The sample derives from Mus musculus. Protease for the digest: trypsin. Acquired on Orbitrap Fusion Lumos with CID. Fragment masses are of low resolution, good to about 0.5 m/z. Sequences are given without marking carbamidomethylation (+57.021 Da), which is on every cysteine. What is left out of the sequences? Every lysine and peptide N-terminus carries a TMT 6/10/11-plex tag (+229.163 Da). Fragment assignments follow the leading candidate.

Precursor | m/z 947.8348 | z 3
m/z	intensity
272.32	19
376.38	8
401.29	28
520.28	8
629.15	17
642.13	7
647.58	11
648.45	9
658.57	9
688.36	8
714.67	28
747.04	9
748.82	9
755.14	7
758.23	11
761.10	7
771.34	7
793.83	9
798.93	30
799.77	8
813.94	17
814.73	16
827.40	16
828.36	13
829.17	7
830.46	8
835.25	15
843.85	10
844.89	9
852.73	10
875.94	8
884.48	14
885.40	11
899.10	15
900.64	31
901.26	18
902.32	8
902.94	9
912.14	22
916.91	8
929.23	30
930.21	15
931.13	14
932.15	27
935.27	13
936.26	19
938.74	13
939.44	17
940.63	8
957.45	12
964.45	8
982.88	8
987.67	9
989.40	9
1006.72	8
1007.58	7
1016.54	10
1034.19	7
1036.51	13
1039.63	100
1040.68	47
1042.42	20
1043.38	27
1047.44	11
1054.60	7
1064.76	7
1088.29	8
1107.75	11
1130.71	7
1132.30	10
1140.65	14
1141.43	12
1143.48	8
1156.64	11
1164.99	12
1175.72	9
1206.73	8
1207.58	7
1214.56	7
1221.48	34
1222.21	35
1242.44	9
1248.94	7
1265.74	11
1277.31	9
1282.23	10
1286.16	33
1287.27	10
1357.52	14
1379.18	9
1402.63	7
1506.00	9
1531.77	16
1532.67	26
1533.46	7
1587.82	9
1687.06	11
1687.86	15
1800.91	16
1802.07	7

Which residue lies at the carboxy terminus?
Arginine, written R.

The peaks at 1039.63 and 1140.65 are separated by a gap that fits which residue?
The gap equals 101.02 and corresponds to threonine (T), which has a residue mass of 101.05.

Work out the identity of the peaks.
272.32: y2 | 401.29: y3 | 629.15: y5 | 714.67: b12^2+ | 827.40: b6 | 843.85: b14^2+ | 900.64: b15^2+ | 929.23: y8 | 930.21: y8 iso1 | 957.45: b16^2+ | 1034.19: b18-18^2+ | 1039.63: b8 | 1040.68: b8 iso1 | 1042.42: y9 | 1043.38: b18^2+ | 1064.76: y19^2+ | 1140.65: b9 | 1164.99: b20^2+ | 1221.48: b21^2+ | 1286.16: b22^2+ | 1587.82: b13

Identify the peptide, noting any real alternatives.
AGQDLLLVTSEACVLLDGQDLEPR - confident, 99%

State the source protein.
Protein FAM234A (Fam234a, Q8C0Z1), residues 341 to 364.

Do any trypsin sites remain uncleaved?
Missed cleavages: none.

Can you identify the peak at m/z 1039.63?
The peak at m/z 1039.63 is assigned to b8, which represents the first 8 residues (AGQDLLLV), charge 1+.

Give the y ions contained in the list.
y2, y3, y5, y8, y9 and y19.